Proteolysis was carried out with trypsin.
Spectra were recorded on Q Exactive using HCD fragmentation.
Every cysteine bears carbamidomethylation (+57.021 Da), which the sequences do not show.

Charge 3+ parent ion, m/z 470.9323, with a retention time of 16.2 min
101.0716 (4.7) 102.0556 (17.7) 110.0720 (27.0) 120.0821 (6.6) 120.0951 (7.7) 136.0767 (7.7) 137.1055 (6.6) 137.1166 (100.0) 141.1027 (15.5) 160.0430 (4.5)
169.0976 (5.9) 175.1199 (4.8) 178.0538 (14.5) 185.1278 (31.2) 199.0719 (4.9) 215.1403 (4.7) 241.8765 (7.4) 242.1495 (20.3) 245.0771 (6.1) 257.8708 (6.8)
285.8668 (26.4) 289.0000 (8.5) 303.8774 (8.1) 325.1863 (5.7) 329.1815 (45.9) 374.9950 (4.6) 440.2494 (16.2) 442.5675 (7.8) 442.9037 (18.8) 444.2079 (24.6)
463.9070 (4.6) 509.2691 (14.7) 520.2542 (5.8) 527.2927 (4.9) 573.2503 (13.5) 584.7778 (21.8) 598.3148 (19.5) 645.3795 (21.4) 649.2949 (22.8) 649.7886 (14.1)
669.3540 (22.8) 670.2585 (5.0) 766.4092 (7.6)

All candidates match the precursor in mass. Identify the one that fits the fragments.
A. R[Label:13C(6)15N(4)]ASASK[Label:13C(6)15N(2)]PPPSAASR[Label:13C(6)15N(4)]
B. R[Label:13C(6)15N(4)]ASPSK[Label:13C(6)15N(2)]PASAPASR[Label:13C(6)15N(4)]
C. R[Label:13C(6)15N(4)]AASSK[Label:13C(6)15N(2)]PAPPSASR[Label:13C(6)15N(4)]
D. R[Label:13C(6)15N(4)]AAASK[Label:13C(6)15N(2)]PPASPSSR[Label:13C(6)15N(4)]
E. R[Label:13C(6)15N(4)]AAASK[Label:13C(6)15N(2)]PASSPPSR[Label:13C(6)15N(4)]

B
Matched fragment ions of the b and y series: 3 for A, 8 for B, 1 for C, 1 for D and 1 for E.

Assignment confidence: 99%
Identified fragments: 185.13 y1, 440.25 y4, 598.31 y6, 669.35 y7, 766.41 y8, 325.19 b3, 509.27 b5, 645.38 b6